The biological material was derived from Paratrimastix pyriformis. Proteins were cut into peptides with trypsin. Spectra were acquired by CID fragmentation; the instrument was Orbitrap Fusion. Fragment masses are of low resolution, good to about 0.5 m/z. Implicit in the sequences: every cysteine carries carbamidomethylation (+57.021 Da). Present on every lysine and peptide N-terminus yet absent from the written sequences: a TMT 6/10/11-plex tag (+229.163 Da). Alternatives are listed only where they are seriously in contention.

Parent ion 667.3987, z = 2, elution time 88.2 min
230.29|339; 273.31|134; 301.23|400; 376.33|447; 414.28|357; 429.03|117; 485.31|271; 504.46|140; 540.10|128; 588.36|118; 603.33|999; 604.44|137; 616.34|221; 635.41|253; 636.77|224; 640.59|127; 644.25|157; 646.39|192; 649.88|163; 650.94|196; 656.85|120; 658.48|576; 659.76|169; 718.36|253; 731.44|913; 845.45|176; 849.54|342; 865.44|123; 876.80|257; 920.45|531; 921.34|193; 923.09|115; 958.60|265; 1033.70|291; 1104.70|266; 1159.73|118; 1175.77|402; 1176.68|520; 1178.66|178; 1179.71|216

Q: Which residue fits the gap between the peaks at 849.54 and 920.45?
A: The interval measures 70.91 and matches alanine (A), residue mass 71.04.

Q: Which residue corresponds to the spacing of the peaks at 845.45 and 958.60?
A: A difference of 113.15 is observed; it matches leucine or isoleucine (L/I), residue mass 113.08.

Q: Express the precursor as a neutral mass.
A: 1332.783 Da = 2 × (m/z − 1.00728).

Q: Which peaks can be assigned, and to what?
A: 376.33 (y1 +K), 603.33 (y3 +NI), 718.36 (y4 +D), 849.54 (y5 +M), 920.45 (y6 +A), 1033.70 (y7 +I), 301.23 (b1 +A), 414.28 (b2 +I), 485.31 (b3 +A), 616.34 (b4 +M), 731.44 (b5 +D), 845.45 (b6 +N), 958.60 (b7 +I), 273.31 (a1), 588.36 (a4), 658.48 (parent-H2O++), 604.44 (y3 13C), 921.34 (y6 13C)

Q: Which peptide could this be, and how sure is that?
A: AIAMDNIK
Confidence: high

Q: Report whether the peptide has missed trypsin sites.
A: Zero.

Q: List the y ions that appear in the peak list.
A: y1, y3, y4, y5, y6 and y7.

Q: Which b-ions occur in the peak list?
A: b1, b2, b3, b4, b5, b6 and b7.

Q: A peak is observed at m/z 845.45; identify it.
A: m/z: 845.45 | Ion: b6 | Description: the first 6 residues (AIAMDN), charge 1+